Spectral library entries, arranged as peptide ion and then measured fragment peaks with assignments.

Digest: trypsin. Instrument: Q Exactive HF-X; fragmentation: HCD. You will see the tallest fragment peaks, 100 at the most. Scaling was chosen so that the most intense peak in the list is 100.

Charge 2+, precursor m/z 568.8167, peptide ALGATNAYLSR
pico 101.0729 intens. 9 <int(GA-CO)>
pico 102.0568 intens. 2
pico 104.0547 intens. 4
pico 105.8299 intens. 4
pico 110.0733 intens. 2
pico 120.0827 intens. 2
pico 127.0888 intens. 17
pico 129.0679 intens. 3 <int(GA)>
pico 129.1044 intens. 11
pico 130.0881 intens. 2
pico 136.0777 intens. 11 <Imm-Y>
pico 143.1202 intens. 4 <int(LG-CO)>
pico 147.1151 intens. 5
pico 157.1360 intens. 97 <a2>
pico 158.0947 intens. 2 <y1-NH3>
pico 171.0791 intens. 2
pico 171.1154 intens. 8 <int(LG)>
pico 171.1521 intens. 2
pico 173.0946 intens. 2 <int(AT)>
pico 173.1315 intens. 2 <int(LS-CO)>
pico 175.0929 intens. 10
pico 175.1213 intens. 10 <y1>
pico 181.0997 intens. 2
pico 185.1313 intens. 37 <b2>
pico 185.1673 intens. 3
pico 187.1110 intens. 3
pico 197.1311 intens. 5
pico 198.0903 intens. 2 <int(TN-H2O)>
pico 199.0742 intens. 2
pico 199.1837 intens. 2
pico 201.1264 intens. 2 <int(LS)>
pico 211.1476 intens. 3
pico 212.1066 intens. 3 <int(GAT-H2O)>
pico 213.1633 intens. 6
pico 215.1426 intens. 6
pico 216.1019 intens. 4 <int(TN)>
pico 227.1790 intens. 3
pico 230.1176 intens. 3 <int(GAT)>
pico 237.1276 intens. 3
pico 242.1535 intens. 37 <b3>
pico 243.1606 intens. 3
pico 244.0778 intens. 5
pico 252.1380 intens. 2
pico 258.1484 intens. 2
pico 262.1552 intens. 9 <y2>
pico 270.1494 intens. 3
pico 276.1599 intens. 2
pico 285.1962 intens. 7 <a4>
pico 286.1443 intens. 7
pico 287.1422 intens. 3
pico 313.1919 intens. 5 <b4>
pico 320.1654 intens. 2
pico 325.1917 intens. 3
pico 341.1503 intens. 2
pico 357.1651 intens. 4
pico 357.2204 intens. 2
pico 365.2244 intens. 4
pico 375.2411 intens. 13 <y3>
pico 377.1880 intens. 2
pico 403.7186 intens. 2 <y7-H2O++>
pico 422.2102 intens. 2
pico 439.2379 intens. 2 <y8-H2O++>
pico 448.2133 intens. 2
pico 455.2384 intens. 3
pico 459.2379 intens. 3
pico 467.7466 intens. 6 <y9-H2O++>
pico 490.2653 intens. 2
pico 511.2546 intens. 2 <b6-NH3>
pico 524.2902 intens. 2 <y10-H2O++>
pico 538.3050 intens. 25 <y4>
pico 538.7878 intens. 3
pico 544.3661 intens. 3
pico 547.2817 intens. 4
pico 565.2735 intens. 2
pico 579.3362 intens. 4
pico 586.3376 intens. 3
pico 609.3452 intens. 16 <y5>
pico 660.3687 intens. 4
pico 673.4181 intens. 3
pico 687.3677 intens. 3
pico 694.3619 intens. 3
pico 706.3639 intens. 2 <y6-NH3>
pico 723.3891 intens. 25 <y6>
pico 742.3889 intens. 3
pico 742.8871 intens. 5
pico 751.3874 intens. 9
pico 786.5029 intens. 4
pico 807.4121 intens. 2 <y7-NH3>
pico 816.4528 intens. 3
pico 824.4382 intens. 40 <y7>
pico 848.4201 intens. 4
pico 894.4525 intens. 3
pico 895.4772 intens. 13 <y8>
pico 896.4683 intens. 3
pico 901.5242 intens. 6
pico 934.4861 intens. 8 <y9-H2O>
pico 952.4985 intens. 100 <y9>
pico 1000.5997 intens. 2
pico 1022.5005 intens. 3
pico 1036.5439 intens. 3
Estimated confidence: almost certain, 99%

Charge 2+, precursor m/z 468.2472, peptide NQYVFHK
pico 101.0724 intens. 6 <Imm-Q>
pico 110.0732 intens. 23 <Imm-H>
pico 112.0886 intens. 14
pico 115.0521 intens. 10
pico 115.0882 intens. 7
pico 116.0723 intens. 4
pico 120.0729 intens. 5
pico 120.0828 intens. 100 <Imm-F>
pico 129.1044 intens. 25 <y1-H2O>
pico 130.0888 intens. 11 <y1-NH3>
pico 132.0788 intens. 35
pico 136.0640 intens. 9
pico 136.0777 intens. 52 <Imm-Y>
pico 147.1153 intens. 21 <y1>
pico 155.1204 intens. 4
pico 156.0788 intens. 4
pico 157.1111 intens. 21
pico 158.0949 intens. 11
pico 166.0633 intens. 4
pico 169.1359 intens. 4
pico 173.1308 intens. 8
pico 175.1217 intens. 38
pico 182.0838 intens. 7
pico 184.0755 intens. 4
pico 197.1314 intens. 6
pico 200.1420 intens. 6
pico 201.1259 intens. 4
pico 209.0584 intens. 10
pico 217.1002 intens. 11
pico 217.2961 intens. 7
pico 226.0860 intens. 18 <b2-NH3>
pico 226.1216 intens. 4
pico 235.1130 intens. 16
pico 243.1124 intens. 23 <b2>
pico 244.1688 intens. 4
pico 247.1114 intens. 18
pico 254.1637 intens. 8
pico 263.1070 intens. 12
pico 265.1226 intens. 7
pico 266.1642 intens. 11 <y2-H2O>
pico 284.1755 intens. 18 <y2>
pico 285.1392 intens. 8
pico 292.1342 intens. 4
pico 300.9445 intens. 11
pico 303.1474 intens. 4
pico 303.1822 intens. 11
pico 306.1266 intens. 4
pico 310.1817 intens. 7
pico 321.1597 intens. 5
pico 324.1337 intens. 5
pico 383.2042 intens. 8
pico 386.2197 intens. 6
pico 389.7135 intens. 8
pico 402.2202 intens. 9
pico 402.7131 intens. 10 <y6-NH3++>
pico 406.1786 intens. 8 <b3>
pico 411.2281 intens. 8 <y6++>
pico 417.7099 intens. 4
pico 419.5579 intens. 4
pico 420.2066 intens. 11
pico 421.6986 intens. 6
pico 428.7277 intens. 16
pico 430.1991 intens. 5
pico 430.2624 intens. 17
pico 431.2478 intens. 18 <y3>
pico 438.2430 intens. 17
pico 440.2983 intens. 4
pico 442.2161 intens. 4
pico 445.7524 intens. 9
pico 450.7285 intens. 8
pico 451.2250 intens. 10
pico 458.7620 intens. 18
pico 459.2539 intens. 62
pico 464.2548 intens. 5
pico 485.2744 intens. 11
pico 507.2422 intens. 8
pico 513.3212 intens. 18
pico 519.2767 intens. 4
pico 530.3185 intens. 13 <y4>
pico 547.2759 intens. 4 <int(YVFH)>
pico 552.3246 intens. 13
pico 553.3168 intens. 9
pico 554.2770 intens. 7
pico 565.2863 intens. 4
pico 566.3102 intens. 5
pico 597.2912 intens. 41
pico 667.3668 intens. 5
pico 670.3046 intens. 6
pico 675.3584 intens. 4
pico 681.3652 intens. 6
pico 682.3602 intens. 4
pico 693.3830 intens. 36 <y5>
pico 712.3234 intens. 42
pico 732.4150 intens. 9
pico 760.4050 intens. 13
pico 778.4195 intens. 34
pico 798.3710 intens. 6
pico 804.4070 intens. 6
pico 831.4229 intens. 6
pico 875.4805 intens. 12
Estimated confidence: almost certain, 99%

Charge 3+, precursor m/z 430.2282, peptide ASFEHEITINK
pico 101.0728 intens. 12
pico 102.0568 intens. 11 <Imm-E>
pico 104.0547 intens. 5
pico 110.0733 intens. 12 <Imm-H>
pico 112.0889 intens. 3
pico 113.0729 intens. 8
pico 120.0828 intens. 100 <Imm-F>
pico 129.0678 intens. 5
pico 129.1043 intens. 42 <y1-H2O>
pico 130.0885 intens. 16 <y1-NH3>
pico 131.0835 intens. 20 <y2++>
pico 132.1041 intens. 5
pico 136.0778 intens. 20
pico 141.0679 intens. 8 <b2-H2O>
pico 143.1200 intens. 5
pico 147.1149 intens. 29 <y1>
pico 157.1359 intens. 26
pico 159.0789 intens. 26 <b2>
pico 165.1047 intens. 5
pico 169.1360 intens. 21
pico 173.1313 intens. 5
pico 175.1216 intens. 20
pico 185.1312 intens. 14
pico 185.1676 intens. 4
pico 187.0740 intens. 8
pico 187.1465 intens. 8
pico 197.1314 intens. 11
pico 199.1835 intens. 4
pico 200.1427 intens. 5
pico 201.1260 intens. 3
pico 204.1375 intens. 11
pico 207.1159 intens. 25
pico 213.6475 intens. 4
pico 215.1415 intens. 6
pico 217.1398 intens. 7
pico 218.1529 intens. 10
pico 221.1069 intens. 4
pico 226.1219 intens. 12
pico 228.1372 intens. 4
pico 231.1162 intens. 5
pico 232.1156 intens. 6
pico 235.1112 intens. 10
pico 241.1331 intens. 11
pico 243.1394 intens. 5
pico 244.1333 intens. 9 <y2-NH3>
pico 248.1172 intens. 4
pico 249.1015 intens. 11
pico 249.1277 intens. 6
pico 257.1646 intens. 9
pico 258.1611 intens. 10
pico 260.2005 intens. 4
pico 261.1593 intens. 22 <y2>
pico 267.1123 intens. 10
pico 276.1377 intens. 11
pico 294.1850 intens. 7
pico 317.2230 intens. 8
pico 326.1756 intens. 5
pico 359.1788 intens. 4
pico 374.2445 intens. 5 <y3>
pico 390.2167 intens. 6
pico 396.1622 intens. 3
pico 413.2659 intens. 5
pico 414.1801 intens. 4 <int(FEH)>
pico 426.2894 intens. 4
pico 427.7463 intens. 20 <y7++>
pico 448.2664 intens. 8
pico 454.2834 intens. 13
pico 463.2373 intens. 4
pico 475.2944 intens. 10 <y4>
pico 483.2645 intens. 7 <y8-H2O++>
pico 492.2714 intens. 5 <y8++>
pico 543.2258 intens. 5 <int(FEHE)>
pico 555.3344 intens. 10
pico 557.3138 intens. 6
pico 561.3446 intens. 4
pico 565.8033 intens. 10 <y9++>
pico 572.2912 intens. 6
pico 576.2979 intens. 18
pico 583.3284 intens. 59
pico 588.3798 intens. 7 <y5>
pico 599.3018 intens. 6
pico 609.3201 intens. 12 <y10++>
pico 629.4124 intens. 4
pico 630.2598 intens. 7
pico 634.3363 intens. 7
pico 644.3354 intens. 4
pico 662.3350 intens. 6
pico 669.3036 intens. 4
pico 671.3654 intens. 4
pico 675.3747 intens. 29
pico 702.4041 intens. 8
pico 717.4279 intens. 8 <y6>
pico 730.3916 intens. 10
pico 731.4089 intens. 4
pico 743.3406 intens. 5
pico 747.4232 intens. 5
pico 761.4019 intens. 4
pico 826.3875 intens. 7
pico 844.4002 intens. 4
pico 854.4891 intens. 7 <y7>
Estimated confidence: almost certain, 99%

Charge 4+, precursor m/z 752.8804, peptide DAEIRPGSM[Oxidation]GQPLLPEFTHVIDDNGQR
pico 101.0728 intens. 8 <Imm-Q>
pico 102.0567 intens. 7 <Imm-E>
pico 102.9400 intens. 3
pico 110.0733 intens. 5 <Imm-H>
pico 120.0826 intens. 4 <Imm-F>
pico 129.1042 intens. 5
pico 133.0880 intens. 8
pico 136.0777 intens. 3
pico 141.0680 intens. 6
pico 143.1198 intens. 4
pico 147.1149 intens. 4
pico 159.0787 intens. 52 <a2>
pico 175.1212 intens. 6 <y1>
pico 177.1151 intens. 3
pico 183.1517 intens. 30 <int(PL-CO)>
pico 186.0898 intens. 6 <int(GQ)>
pico 187.0740 intens. 54 <b2>
pico 199.1835 intens. 3
pico 201.0900 intens. 3 <int(AE)>
pico 211.1471 intens. 55 <int(PL)>
pico 227.1055 intens. 7 <int(PE)>
pico 288.1235 intens. 3 <a3>
pico 300.9193 intens. 4
pico 316.1183 intens. 40 <b3>
pico 324.2328 intens. 20 <int(PLL)>
pico 374.1760 intens. 6 <int(PEF)>
pico 376.1859 intens. 4
pico 422.2154 intens. 3
pico 429.2029 intens. 6 <b4>
pico 457.2172 intens. 3 <y4-NH3>
pico 463.2032 intens. 17
pico 470.2790 intens. 3 <int(AEIR)>
pico 474.2491 intens. 21 <y4>
pico 475.2385 intens. 6
pico 478.2242 intens. 4 <b9-H2O++>
pico 487.2300 intens. 5 <b9++>
pico 492.2562 intens. 4
pico 509.9171 intens. 5 <y13+++>
pico 515.7466 intens. 4 <b10++>
pico 524.2601 intens. 7
pico 527.2614 intens. 9 <y9++>
pico 546.2445 intens. 4
pico 547.7725 intens. 4
pico 574.2362 intens. 17 <int(PGSM[Oxidation]GQ)>
pico 578.2911 intens. 3
pico 579.7714 intens. 12 <b11++>
pico 584.2973 intens. 3
pico 585.3065 intens. 48 <b5>
pico 589.2777 intens. 13 <y5>
pico 612.2872 intens. 6 <int(PEFTH)>
pico 617.6599 intens. 10 <y16+++>
pico 617.9940 intens. 15 <y16+++ isotope>
pico 619.3035 intens. 11
pico 628.2962 intens. 4 <b12++>
pico 651.3259 intens. 5 <y11++>
pico 684.8405 intens. 3 <b13++>
pico 702.3455 intens. 3
pico 704.3042 intens. 11 <y6>
pico 709.3419 intens. 4
pico 711.3591 intens. 8 <int(PEFTHV)>
pico 730.3387 intens. 11
pico 732.3938 intens. 10
pico 733.3865 intens. 5
pico 735.3777 intens. 3
pico 755.3701 intens. 4 <y13-H2O++>
pico 755.8670 intens. 5 <y13-NH3++>
pico 764.3732 intens. 100 <y13++>
pico 798.4437 intens. 3
pico 809.0692 intens. 5
pico 817.3901 intens. 28 <y7>
pico 820.9157 intens. 27 <y14++>
pico 824.4449 intens. 3
pico 826.4127 intens. 7 <b8>
pico 843.4268 intens. 12
pico 848.4219 intens. 3
pico 861.1041 intens. 5
pico 861.4357 intens. 10
pico 877.4636 intens. 7 <y15++>
pico 878.4468 intens. 5
pico 898.4777 intens. 5
pico 908.4721 intens. 4
pico 916.4619 intens. 15 <y8>
pico 917.9811 intens. 3
pico 925.9869 intens. 69 <y16++>
pico 936.1371 intens. 3
pico 936.4852 intens. 5
pico 939.4814 intens. 3
pico 941.4849 intens. 6 <y25+++>
pico 972.4721 intens. 11
pico 1001.5554 intens. 4
pico 1030.4735 intens. 13 <b10>
pico 1034.5651 intens. 3
pico 1053.5228 intens. 16 <y9>
pico 1055.5114 intens. 3
pico 1094.5399 intens. 6 <b11-CH4SO>
pico 1130.5413 intens. 4 <a11>
pico 1154.5669 intens. 8 <y10>
pico 1158.5360 intens. 23 <b11>
pico 1301.6506 intens. 4 <y11>
pico 1527.7440 intens. 19 <y13>
Estimated confidence: almost certain, 99%